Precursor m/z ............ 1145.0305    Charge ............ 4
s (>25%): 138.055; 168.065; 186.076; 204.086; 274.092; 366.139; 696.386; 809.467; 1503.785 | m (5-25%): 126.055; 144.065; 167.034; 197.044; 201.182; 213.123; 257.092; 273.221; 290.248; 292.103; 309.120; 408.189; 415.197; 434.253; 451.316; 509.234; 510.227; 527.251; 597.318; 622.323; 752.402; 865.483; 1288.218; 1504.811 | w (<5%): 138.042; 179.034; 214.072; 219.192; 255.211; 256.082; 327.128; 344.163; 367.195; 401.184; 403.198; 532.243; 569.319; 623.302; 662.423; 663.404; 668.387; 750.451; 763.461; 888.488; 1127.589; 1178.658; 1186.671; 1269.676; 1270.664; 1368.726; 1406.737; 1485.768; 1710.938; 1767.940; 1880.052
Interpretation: (+304.21)-EYVLPSFEVQLTPN(+2204.77)K(+304.21) (90%)
Modified residues: an iTRAQ 8-plex tag on the N-terminus, an N-glycan of composition HexNAc4Hex5NeuAc2 on N14 and an iTRAQ 8-plex tag on K15; Formula: C180[13C]14H310N30[15N]2O92; Calculated monoisotopic mass: 4576.0973 Da; Precursor mass error: -1.0 ppm; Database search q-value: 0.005; Source protein: Complement C3 (LOC528040, E1B805); Organism: Bos taurus; Residues whose order the peaks leave open: P5-E8, Q10-L11, P13-N14
Fragment annotation: 138.055 (HexNAc fragment oxonium) | 144.065 (HexNAc fragment oxonium) | 168.065 (HexNAc-2H2O oxonium) | 186.076 (HexNAc-H2O oxonium) | 204.086 (HexNAc oxonium) | 274.092 (NeuAc-H2O oxonium) | 292.103 (NeuAc oxonium) | 366.139 (HexHexNAc oxonium) | 434.253 (b1) | 451.316 (y1) | 569.319 (a2) | 597.318 (b2) | 662.423 (y3) | 668.387 (a3) | 696.386 (b3) | 763.461 (y4) | 809.467 (b4) | 1186.671 (Y0++) | 1269.676 (b8) | 1288.218 (Y1++) | 1368.726 (b9) | 1710.938 (b12)

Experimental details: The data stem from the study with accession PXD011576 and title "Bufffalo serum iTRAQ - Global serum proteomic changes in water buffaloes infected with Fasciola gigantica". The sample is from Bos taurus. Sample details: material: serum; extract: abundant protein depletion (ProteoMiner), tryptic peptides. The protease used was trypsin. Fragmentation: HCD; instrument: LTQ Orbitrap.